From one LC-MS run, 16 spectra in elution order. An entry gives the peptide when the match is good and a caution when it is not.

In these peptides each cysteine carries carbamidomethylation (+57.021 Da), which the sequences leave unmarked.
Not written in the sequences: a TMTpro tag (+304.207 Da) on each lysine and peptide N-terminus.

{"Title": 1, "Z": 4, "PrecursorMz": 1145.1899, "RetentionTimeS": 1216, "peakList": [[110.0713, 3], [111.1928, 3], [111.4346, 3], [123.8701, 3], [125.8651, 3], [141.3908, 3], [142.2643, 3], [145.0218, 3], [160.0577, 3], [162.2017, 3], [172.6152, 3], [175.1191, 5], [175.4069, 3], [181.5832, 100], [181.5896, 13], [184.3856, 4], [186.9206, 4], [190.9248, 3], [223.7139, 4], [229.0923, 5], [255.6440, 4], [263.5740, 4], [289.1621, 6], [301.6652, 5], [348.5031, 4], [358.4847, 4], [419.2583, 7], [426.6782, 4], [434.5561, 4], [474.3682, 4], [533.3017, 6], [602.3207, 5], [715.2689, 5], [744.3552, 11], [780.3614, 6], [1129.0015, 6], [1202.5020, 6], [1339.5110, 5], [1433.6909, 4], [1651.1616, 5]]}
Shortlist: no confident match

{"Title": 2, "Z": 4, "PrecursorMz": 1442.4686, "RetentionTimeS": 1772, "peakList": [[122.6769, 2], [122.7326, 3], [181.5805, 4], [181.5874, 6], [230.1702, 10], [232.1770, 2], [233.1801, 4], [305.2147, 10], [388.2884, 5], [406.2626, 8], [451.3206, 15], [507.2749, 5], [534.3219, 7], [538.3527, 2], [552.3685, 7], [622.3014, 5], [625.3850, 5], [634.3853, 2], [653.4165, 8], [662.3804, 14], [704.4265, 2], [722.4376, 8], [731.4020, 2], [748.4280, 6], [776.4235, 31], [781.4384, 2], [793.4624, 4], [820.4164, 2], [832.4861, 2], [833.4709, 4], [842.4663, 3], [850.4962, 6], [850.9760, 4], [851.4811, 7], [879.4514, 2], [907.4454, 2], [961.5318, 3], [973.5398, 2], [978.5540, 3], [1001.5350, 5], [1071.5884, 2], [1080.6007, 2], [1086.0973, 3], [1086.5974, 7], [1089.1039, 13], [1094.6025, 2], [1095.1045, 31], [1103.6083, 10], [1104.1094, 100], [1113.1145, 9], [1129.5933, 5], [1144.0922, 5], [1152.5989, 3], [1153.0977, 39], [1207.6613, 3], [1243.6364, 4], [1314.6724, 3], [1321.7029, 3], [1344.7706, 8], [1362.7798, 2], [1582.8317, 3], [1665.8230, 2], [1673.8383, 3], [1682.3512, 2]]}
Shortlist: not identified

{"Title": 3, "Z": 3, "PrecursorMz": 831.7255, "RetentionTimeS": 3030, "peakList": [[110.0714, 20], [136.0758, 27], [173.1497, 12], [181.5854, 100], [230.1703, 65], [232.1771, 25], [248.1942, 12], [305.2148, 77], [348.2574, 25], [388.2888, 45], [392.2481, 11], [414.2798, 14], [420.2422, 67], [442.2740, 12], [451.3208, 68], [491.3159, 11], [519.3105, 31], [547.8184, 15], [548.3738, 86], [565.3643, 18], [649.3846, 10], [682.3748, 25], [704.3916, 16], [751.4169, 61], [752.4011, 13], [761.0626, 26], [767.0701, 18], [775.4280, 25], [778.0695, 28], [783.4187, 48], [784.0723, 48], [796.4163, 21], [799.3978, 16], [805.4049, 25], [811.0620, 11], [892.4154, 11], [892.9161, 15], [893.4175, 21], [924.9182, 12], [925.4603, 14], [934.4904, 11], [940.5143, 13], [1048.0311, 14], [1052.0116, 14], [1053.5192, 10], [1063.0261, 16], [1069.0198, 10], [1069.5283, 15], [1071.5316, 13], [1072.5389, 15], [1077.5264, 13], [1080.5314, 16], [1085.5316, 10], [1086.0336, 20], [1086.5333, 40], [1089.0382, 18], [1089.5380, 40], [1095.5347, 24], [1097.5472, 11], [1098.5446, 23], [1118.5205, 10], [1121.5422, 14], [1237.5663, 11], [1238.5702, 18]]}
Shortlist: {"DVYNENM(+15.99)DSAYRS(+79.97)PK": "75%", "DVYNENM(+15.99)DS(+79.97)AYRSPK": "15%"}
The fragments leave the site open.
Species: Plasmodium falciparum
Fragment matches (first sequence): 548.3738 -> y2+ | 305.2148 -> cleaved tag | 451.3208 -> y1+ | 420.2422 -> b1+ | 519.3105 -> b2+ | 136.0758 -> imm. Y | 682.3748 -> b3+ | 796.4163 -> b4+ | 547.8184 -> y7-H3PO4++ | 925.4603 -> b5+ | 1237.5663 -> b8-CH4SO+ | 392.2481 -> a1+ | 491.3159 -> a2+

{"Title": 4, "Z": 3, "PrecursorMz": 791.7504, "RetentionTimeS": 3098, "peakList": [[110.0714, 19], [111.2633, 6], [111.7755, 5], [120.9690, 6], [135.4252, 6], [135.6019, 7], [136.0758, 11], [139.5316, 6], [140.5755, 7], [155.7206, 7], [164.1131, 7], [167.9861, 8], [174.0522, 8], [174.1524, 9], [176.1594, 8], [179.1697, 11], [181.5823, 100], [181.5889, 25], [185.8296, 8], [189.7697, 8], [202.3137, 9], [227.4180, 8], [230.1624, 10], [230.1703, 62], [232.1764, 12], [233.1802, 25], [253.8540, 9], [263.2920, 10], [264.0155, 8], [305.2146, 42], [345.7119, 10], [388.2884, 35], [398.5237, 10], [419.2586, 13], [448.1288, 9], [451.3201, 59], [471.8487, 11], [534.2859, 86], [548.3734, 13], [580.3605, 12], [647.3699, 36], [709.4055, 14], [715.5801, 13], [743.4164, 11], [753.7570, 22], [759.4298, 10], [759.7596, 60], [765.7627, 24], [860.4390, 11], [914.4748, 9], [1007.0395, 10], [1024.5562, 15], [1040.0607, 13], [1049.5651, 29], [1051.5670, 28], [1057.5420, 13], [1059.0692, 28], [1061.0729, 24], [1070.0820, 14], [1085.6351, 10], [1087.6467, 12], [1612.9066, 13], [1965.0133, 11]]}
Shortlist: {"NDISS(+79.97)ETTKEEK": "35%", "NDIS(+79.97)SETTKEEK": "20%", "NDISSET(+79.97)TKEEK": "10%", "NDISSETT(+79.97)KEEK": "5%", "another sequence or form": "30%"}
The fragments leave the site open.
Fragment matches (first sequence): 534.2859 -> b2+ | 451.3201 -> y1+ | 305.2146 -> cleaved tag | 647.3699 -> b3+ | 709.4055 -> y3+ | 419.2586 -> b1+ | 580.3605 -> y2+

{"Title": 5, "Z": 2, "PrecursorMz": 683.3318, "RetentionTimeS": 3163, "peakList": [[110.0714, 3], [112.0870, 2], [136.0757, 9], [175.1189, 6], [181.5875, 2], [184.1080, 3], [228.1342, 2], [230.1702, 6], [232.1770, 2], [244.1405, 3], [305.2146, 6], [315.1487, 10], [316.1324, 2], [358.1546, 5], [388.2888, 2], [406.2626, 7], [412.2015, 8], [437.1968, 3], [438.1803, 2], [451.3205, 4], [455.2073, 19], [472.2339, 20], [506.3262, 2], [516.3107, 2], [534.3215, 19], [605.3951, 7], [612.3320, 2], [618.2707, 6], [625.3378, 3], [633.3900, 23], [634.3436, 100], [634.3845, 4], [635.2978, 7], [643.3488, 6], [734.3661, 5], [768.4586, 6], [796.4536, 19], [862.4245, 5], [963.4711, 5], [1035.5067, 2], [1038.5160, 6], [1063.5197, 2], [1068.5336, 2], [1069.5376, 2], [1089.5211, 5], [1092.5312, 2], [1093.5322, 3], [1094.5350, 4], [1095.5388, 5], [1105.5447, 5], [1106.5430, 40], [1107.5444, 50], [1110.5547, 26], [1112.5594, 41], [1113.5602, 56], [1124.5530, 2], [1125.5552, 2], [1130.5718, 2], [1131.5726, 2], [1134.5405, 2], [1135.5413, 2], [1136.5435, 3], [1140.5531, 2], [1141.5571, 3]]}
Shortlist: {"TQVYPMS(+79.97)R": "90%"}
Chemical formula: C50[13C]7H94N13[15N]2O19PS | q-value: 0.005 | Species: Plasmodium falciparum | Residues the ladder does not order: P5-S7
Fragment matches: 634.3436 -> precursor-H3PO4++ | 633.3900 -> b3+ | 472.2339 -> y4-H3PO4+ | 534.3215 -> b2+ | 796.4536 -> b4+ | 136.0757 -> imm. Y | 635.2978 -> y5-H3PO4+ | 605.3951 -> a3+ | 406.2626 -> b1+ | 175.1189 -> y1+ | 305.2146 -> cleaved tag | 768.4586 -> a4+ | 862.4245 -> y7-H3PO4+ | 734.3661 -> y6-H3PO4+ | 244.1405 -> y2-H3PO4+ | 506.3262 -> a2+ | 516.3107 -> b2-H2O+ | 112.0870 -> imm. R-NH3

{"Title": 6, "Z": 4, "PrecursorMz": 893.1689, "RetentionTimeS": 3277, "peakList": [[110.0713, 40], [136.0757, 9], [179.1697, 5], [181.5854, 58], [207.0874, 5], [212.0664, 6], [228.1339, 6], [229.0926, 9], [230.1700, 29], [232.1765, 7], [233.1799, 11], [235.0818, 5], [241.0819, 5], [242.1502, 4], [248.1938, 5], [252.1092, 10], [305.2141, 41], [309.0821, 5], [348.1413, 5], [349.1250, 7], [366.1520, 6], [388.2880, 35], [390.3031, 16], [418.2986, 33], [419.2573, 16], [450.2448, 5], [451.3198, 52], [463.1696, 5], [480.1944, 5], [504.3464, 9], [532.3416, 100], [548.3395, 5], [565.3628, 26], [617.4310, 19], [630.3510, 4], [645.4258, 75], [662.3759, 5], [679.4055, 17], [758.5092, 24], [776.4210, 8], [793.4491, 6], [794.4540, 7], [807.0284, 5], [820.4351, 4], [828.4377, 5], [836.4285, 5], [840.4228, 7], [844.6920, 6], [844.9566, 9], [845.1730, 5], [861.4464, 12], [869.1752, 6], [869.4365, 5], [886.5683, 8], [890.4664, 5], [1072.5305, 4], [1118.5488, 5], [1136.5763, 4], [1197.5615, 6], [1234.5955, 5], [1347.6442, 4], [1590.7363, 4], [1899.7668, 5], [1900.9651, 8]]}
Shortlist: {"INILQEDDDDDNHNNNHNNNNNNNK": "90%"}
Chemical formula: C130[13C]14H223N45[15N]4O57 | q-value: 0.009 | Species: Plasmodium falciparum | Residues the ladder does not order: E6-D11, N12-N21
Fragment matches: 532.3416 -> b2+ | 645.4258 -> b3+ | 451.3198 -> y1+ | 305.2141 -> cleaved tag | 110.0713 -> imm. H | 418.2986 -> b1+ | 565.3628 -> y2+ | 758.5092 -> b4+ | 617.4310 -> a3+ | 679.4055 -> y3+ | 390.3031 -> a1+ | 252.1092 -> internal NH | 504.3464 -> a2+ | 229.0926 -> internal NN | 776.4210 -> y4-NH3+ | 886.5683 -> b5+ | 228.1339 -> internal NI | 366.1520 -> internal NHN | 793.4491 -> y4+ | 662.3759 -> y3-NH3+ | 480.1944 -> internal NHNN | 890.4664 -> y5-NH3+ | 548.3395 -> y2-NH3+ | 1118.5488 -> y7-NH3+ | 242.1502 -> internal LQ | 1590.7363 -> b11+

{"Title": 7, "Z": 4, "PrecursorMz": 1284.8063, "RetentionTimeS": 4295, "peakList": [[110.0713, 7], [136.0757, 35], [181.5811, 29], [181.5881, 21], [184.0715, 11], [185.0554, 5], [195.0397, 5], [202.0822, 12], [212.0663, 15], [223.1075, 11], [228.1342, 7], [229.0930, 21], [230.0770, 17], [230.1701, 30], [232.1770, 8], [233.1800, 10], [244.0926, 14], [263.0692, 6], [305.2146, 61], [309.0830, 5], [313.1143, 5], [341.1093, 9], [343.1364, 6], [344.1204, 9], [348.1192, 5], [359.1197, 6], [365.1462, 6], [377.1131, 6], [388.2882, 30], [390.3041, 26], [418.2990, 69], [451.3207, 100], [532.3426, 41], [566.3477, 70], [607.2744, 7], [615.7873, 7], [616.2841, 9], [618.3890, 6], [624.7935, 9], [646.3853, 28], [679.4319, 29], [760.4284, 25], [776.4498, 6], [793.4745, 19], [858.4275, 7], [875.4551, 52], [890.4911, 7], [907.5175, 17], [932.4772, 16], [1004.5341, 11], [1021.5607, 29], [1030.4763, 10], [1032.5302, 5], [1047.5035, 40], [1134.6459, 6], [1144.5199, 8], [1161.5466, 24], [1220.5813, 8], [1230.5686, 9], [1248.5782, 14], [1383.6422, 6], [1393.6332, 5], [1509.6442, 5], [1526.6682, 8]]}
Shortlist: unidentified

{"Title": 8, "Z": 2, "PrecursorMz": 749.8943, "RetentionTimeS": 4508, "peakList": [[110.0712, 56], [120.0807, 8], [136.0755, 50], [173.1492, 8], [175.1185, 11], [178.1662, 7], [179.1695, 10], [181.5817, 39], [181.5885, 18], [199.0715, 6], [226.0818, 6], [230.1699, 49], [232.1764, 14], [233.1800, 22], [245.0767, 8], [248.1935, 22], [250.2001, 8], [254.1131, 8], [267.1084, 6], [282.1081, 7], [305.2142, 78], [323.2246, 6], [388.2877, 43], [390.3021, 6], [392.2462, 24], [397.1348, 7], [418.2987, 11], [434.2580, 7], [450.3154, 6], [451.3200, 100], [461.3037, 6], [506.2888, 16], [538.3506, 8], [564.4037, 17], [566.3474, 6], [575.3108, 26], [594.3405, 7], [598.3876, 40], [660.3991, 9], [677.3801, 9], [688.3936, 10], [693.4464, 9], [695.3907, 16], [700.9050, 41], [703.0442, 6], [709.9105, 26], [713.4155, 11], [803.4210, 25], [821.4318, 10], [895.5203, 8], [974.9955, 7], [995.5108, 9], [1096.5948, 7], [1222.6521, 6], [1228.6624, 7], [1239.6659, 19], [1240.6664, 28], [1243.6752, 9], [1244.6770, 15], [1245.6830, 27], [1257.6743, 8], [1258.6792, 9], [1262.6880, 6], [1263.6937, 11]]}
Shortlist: {"SNS(+79.97)LDFK": "90%"}
Chemical formula: C51[13C]14H106N11[15N]4O22P | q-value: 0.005 | Species: Plasmodium falciparum | Residues the ladder does not order: S3-L4
Fragment matches: 451.3200 -> y1+ | 305.2142 -> cleaved tag | 700.9050 -> precursor-H3PO4++ | 598.3876 -> y2+ | 575.3108 -> b3-H3PO4+ | 803.4210 -> b5-H3PO4+ | 392.2462 -> b1+ | 506.2888 -> b2+ | 713.4155 -> y3+ | 688.3936 -> b4-H3PO4+ | 895.5203 -> y5-H3PO4+ | 120.0807 -> imm. F

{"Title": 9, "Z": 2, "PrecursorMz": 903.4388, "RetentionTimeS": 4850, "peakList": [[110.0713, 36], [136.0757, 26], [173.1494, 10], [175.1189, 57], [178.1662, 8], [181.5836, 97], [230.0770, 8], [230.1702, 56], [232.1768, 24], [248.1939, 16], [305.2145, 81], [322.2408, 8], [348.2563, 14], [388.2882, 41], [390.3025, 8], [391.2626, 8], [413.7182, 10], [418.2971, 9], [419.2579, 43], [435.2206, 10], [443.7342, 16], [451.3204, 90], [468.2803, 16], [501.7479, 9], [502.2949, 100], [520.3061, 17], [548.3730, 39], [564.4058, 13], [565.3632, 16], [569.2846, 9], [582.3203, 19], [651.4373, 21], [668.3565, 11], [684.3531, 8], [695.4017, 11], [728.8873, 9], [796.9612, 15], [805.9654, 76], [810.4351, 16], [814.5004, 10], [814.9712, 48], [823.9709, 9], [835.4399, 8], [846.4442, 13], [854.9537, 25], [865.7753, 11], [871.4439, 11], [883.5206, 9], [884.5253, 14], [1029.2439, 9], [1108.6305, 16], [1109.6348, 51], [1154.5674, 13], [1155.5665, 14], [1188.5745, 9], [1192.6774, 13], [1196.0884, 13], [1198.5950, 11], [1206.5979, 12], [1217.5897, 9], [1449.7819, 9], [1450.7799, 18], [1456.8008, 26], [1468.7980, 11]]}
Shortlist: {"NT(+79.97)PQS(+79.97)YSIK": "95%"}
Chemical formula: C61[13C]14H124N14[15N]4O28P2 | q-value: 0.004 | Species: Plasmodium falciparum | Residues the ladder does not order: T2-S5
Fragment matches: 502.2949 -> b2-H3PO4+ | 451.3204 -> y1+ | 305.2145 -> cleaved tag | 419.2579 -> b1+ | 136.0757 -> imm. Y | 651.4373 -> y3+ | 1108.6305 -> y7-H3PO4+ | 564.4058 -> y2+ | 814.5004 -> y4+ | 883.5206 -> y5-H3PO4+ | 391.2626 -> a1+

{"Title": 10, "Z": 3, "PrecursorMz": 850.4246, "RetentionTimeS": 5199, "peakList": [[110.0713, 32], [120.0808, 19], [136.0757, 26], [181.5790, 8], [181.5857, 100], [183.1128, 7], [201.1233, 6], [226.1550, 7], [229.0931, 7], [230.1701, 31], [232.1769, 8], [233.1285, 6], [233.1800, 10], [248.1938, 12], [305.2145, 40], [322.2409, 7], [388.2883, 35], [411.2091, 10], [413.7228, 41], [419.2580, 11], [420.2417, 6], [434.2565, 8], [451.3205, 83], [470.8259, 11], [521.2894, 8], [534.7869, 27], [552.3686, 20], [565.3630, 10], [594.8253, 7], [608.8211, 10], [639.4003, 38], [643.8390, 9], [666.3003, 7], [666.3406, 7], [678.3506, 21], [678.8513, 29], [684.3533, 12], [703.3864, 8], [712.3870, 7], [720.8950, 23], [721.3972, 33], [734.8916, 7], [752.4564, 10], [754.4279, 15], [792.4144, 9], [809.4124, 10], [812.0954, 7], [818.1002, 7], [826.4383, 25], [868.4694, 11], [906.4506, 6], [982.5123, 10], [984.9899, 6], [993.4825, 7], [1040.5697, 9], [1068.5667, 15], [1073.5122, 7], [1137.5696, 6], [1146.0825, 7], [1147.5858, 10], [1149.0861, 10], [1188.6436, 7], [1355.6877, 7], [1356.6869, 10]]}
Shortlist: no confident match

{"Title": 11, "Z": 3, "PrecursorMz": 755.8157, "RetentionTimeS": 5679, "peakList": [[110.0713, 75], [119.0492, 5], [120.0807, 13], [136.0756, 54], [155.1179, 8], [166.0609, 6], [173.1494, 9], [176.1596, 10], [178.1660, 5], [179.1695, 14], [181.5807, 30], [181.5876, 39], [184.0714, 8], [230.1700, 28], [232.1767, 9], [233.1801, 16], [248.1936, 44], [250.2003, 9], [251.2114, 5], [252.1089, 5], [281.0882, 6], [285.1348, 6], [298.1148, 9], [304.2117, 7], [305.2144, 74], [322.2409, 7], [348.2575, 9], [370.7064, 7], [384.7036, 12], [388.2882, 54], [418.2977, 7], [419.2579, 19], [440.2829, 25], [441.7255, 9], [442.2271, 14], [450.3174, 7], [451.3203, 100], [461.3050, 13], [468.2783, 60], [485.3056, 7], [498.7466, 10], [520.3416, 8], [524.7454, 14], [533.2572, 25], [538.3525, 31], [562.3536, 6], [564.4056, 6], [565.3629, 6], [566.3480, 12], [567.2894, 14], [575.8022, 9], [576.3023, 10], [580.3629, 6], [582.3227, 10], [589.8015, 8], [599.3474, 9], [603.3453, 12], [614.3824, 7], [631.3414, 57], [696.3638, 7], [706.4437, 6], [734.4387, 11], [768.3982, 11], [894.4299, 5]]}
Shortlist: unassigned

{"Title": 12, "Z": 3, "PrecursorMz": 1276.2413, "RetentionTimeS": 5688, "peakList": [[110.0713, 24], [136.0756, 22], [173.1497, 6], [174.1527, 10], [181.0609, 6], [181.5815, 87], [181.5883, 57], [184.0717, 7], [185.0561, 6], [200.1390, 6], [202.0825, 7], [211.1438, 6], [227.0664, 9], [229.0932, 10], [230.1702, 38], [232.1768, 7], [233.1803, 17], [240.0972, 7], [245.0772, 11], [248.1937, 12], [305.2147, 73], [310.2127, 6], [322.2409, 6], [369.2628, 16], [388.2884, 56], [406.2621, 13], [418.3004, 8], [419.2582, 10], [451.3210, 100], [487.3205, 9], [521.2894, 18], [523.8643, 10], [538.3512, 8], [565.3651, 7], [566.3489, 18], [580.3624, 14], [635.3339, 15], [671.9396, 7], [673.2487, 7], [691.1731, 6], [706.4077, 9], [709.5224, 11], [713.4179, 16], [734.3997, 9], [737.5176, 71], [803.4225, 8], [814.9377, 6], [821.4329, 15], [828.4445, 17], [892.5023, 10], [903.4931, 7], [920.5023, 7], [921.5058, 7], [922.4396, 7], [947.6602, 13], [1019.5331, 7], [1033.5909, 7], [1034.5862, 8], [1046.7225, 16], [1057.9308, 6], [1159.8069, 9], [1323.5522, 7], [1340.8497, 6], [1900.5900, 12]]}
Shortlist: unidentified

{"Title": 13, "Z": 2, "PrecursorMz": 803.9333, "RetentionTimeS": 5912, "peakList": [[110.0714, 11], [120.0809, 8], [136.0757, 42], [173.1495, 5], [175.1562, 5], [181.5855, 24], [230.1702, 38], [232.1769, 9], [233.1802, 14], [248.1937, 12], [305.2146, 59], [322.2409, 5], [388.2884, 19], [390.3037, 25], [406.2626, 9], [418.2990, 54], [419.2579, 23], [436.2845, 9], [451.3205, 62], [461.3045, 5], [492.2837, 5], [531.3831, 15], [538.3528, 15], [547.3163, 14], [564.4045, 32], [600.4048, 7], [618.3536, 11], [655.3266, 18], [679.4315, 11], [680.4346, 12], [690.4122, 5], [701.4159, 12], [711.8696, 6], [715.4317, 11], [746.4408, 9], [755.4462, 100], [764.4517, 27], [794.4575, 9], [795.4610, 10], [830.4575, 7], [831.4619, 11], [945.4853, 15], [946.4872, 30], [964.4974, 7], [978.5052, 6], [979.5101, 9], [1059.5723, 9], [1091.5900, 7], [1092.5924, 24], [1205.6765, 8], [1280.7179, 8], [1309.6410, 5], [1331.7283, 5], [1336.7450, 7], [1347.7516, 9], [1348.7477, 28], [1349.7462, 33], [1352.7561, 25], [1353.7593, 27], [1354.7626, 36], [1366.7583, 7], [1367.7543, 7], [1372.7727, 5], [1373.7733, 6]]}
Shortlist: {"LLS(+79.97)DDDLK": "98%"}
Chemical formula: C55[13C]14H118N11[15N]4O25P | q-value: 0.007 | Species: Plasmodium falciparum | Residues the ladder does not order: S3-D4
Fragment matches: 451.3205 -> y1+ | 305.2146 -> cleaved tag | 418.2990 -> b1+ | 564.4045 -> y2+ | 390.3037 -> a1+ | 945.4853 -> b6-H3PO4+ | 531.3831 -> b2+ | 679.4315 -> y3+ | 715.4317 -> b4-H3PO4+ | 794.4575 -> y4+ | 1091.5900 -> y7-H3PO4+ | 830.4575 -> b5-H3PO4+ | 600.4048 -> b3-H3PO4+ | 978.5052 -> y6-H3PO4+

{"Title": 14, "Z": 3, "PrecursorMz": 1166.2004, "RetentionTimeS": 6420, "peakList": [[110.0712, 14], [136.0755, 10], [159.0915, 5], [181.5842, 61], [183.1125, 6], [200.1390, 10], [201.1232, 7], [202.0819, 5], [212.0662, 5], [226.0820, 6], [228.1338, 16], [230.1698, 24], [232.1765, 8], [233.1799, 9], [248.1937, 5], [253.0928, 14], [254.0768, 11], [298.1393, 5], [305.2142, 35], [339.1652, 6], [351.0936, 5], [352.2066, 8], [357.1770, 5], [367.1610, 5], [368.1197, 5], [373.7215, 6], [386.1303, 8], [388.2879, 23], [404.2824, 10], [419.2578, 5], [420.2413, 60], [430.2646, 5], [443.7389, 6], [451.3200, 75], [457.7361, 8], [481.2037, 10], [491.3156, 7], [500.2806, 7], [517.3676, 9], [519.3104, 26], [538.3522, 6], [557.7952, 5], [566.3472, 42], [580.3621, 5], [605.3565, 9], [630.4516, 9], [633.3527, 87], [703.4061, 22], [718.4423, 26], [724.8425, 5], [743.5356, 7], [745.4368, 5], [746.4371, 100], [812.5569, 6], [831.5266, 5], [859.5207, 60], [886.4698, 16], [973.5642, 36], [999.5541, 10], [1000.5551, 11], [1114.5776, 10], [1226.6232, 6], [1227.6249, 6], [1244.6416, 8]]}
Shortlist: unknown

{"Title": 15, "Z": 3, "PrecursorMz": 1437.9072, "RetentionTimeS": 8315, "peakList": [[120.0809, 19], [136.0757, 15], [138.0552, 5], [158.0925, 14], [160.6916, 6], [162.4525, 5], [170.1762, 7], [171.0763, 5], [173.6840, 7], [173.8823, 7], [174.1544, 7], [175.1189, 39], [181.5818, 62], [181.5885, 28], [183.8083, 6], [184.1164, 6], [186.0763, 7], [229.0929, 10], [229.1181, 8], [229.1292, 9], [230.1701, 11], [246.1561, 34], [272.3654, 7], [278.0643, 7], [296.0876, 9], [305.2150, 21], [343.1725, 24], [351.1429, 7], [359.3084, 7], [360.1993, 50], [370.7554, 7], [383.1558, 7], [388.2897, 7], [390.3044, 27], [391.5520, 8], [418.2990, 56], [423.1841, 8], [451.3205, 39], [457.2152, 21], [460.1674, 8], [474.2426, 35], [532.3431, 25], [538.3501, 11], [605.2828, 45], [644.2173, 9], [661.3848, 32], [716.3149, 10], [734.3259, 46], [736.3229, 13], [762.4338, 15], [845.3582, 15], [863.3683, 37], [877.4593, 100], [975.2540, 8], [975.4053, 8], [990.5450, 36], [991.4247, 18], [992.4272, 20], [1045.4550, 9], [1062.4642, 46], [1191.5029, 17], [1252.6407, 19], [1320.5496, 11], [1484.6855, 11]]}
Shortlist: not identified

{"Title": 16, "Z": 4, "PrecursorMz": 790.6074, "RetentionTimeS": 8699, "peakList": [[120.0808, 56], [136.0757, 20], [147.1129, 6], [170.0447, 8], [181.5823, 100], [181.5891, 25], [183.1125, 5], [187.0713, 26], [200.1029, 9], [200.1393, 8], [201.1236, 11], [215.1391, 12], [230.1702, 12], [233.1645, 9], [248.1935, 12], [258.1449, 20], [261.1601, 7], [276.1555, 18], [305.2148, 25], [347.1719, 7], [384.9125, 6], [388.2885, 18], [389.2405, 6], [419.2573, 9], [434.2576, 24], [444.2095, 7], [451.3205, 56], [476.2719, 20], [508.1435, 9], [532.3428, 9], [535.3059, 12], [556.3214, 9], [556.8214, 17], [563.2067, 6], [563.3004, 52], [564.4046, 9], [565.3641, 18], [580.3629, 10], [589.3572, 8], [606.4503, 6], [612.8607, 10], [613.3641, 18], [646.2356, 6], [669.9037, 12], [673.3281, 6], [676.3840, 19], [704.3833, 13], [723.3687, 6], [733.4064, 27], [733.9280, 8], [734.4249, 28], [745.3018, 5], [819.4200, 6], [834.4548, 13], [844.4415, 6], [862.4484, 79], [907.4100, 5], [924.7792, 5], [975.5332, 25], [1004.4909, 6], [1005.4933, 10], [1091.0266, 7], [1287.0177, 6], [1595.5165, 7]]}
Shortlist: no reliable match

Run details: Organism(s): Plasmodium falciparum 3D7. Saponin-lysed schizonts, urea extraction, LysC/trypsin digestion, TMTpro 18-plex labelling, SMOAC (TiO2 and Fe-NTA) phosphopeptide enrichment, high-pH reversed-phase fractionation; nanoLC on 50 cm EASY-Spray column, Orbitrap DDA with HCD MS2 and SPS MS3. Sample conditions: strain: 3D7; material: schizonts; treatment: compound 2 for 2 h then washout for 15 min; extract: phosphopeptides (SMOAC TiO2 and Fe-NTA), high pH reversed-phase fraction; tmt mix: PKG-GFP control, pkg T695A and pkg T695E lines (rapamycin treated), 3 biological x 2 technical replicates; fraction: 4. Cleavage enzyme: trypsin. Mass spectrometer: Orbitrap Eclipse. Fragmentation method: HCD.